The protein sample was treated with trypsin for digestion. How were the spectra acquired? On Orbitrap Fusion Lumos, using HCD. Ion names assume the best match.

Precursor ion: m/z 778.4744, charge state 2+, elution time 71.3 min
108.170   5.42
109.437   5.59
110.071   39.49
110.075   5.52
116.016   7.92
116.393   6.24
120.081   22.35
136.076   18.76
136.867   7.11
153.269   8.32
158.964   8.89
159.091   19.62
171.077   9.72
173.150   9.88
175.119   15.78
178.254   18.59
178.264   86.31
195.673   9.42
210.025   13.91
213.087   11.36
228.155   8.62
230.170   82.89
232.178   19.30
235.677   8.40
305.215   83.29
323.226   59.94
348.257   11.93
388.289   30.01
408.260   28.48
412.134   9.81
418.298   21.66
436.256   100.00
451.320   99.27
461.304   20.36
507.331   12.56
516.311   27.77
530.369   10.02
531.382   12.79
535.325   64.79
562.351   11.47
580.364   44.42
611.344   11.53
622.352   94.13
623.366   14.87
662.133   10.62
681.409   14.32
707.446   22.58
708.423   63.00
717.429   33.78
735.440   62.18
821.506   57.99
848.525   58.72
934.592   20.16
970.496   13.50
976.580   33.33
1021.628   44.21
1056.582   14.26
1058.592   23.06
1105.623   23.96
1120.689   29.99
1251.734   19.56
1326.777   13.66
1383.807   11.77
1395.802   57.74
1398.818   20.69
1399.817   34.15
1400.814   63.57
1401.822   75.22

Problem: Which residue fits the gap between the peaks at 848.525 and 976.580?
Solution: A residue mass of 128.059, that of glutamine (Q), matches the observed gap of 128.055.

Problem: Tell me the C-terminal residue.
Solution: K, that is, lysine.

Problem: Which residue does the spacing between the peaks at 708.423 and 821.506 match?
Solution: The spacing of 113.083 matches leucine or isoleucine (L/I), whose residue mass is 113.084.

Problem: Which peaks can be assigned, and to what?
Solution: 436.256 is b1 | 451.320 is y1 | 622.352 is b3 | 305.215 is tag ion | 535.325 is b2 | 708.423 is y3 | 735.440 is b4 | 848.525 is b5 | 821.506 is y4 | 580.364 is y2 | 1021.628 is y6 | 717.429 is b4-H2O | 976.580 is b6 | 1120.689 is y7 | 408.260 is a1 | 1105.623 is b7 | 707.446 is a4 | 934.592 is y5 | 507.331 is a2 | 562.351 is y2-H2O

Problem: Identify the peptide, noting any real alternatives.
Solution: {"[TMTpro]-MVSLLQEK[TMTpro]": "99%"}

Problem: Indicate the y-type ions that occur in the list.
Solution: y1, y2, y3, y4, y5, y6 and y7.